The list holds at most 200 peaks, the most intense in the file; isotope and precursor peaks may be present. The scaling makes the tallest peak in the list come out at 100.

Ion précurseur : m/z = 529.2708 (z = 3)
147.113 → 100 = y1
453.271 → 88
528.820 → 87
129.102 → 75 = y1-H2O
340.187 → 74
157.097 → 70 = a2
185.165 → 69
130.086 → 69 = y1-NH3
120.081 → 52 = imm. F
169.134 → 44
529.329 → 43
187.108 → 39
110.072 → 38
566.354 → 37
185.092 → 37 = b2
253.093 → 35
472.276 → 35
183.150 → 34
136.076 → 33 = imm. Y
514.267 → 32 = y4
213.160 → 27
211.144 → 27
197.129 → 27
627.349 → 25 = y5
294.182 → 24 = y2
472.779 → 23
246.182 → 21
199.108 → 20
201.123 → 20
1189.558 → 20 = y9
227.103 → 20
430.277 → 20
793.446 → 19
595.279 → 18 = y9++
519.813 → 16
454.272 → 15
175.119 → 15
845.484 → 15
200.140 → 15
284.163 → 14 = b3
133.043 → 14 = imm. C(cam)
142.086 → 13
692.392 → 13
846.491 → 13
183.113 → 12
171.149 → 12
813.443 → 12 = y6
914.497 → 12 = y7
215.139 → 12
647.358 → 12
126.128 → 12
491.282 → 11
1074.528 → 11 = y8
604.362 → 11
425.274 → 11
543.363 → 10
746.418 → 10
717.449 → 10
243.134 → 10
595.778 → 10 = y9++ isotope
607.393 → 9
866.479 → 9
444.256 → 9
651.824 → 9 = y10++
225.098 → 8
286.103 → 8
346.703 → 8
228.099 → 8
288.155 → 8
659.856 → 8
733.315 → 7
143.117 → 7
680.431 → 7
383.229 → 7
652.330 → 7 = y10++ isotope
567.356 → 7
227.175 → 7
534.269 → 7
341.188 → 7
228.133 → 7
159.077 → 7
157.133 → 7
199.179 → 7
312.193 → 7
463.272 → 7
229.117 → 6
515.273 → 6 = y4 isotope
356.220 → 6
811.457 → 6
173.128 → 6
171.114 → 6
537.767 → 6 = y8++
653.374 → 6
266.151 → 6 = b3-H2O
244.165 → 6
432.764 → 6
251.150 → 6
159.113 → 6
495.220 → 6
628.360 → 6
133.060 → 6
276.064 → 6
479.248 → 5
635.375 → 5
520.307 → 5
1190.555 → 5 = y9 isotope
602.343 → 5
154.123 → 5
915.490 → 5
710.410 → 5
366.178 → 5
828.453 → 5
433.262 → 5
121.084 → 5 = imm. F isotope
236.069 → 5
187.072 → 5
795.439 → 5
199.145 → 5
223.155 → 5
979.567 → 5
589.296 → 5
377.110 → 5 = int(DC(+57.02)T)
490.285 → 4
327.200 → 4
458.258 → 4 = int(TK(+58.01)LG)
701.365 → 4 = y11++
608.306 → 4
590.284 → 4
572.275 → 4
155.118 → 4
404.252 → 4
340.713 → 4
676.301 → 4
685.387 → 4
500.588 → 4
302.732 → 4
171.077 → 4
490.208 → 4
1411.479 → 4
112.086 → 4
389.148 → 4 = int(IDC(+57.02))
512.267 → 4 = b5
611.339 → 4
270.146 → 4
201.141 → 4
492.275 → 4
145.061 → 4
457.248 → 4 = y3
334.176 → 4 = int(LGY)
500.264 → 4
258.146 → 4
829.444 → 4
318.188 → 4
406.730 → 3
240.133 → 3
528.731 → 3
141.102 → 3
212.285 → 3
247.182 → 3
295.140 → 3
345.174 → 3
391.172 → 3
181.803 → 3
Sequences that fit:
1. SPVIDC(+57.02)TK(+58.01)LGYFK: favoured, 75%
Measured neutral mass: 1584.791 Da

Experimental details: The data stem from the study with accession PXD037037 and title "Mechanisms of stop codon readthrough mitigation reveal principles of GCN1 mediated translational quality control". Organisms in this study: Caenorhabditis elegans and Homo sapiens. Protease used: trypsin. Spectra from Q Exactive HF, fragmentation method HCD.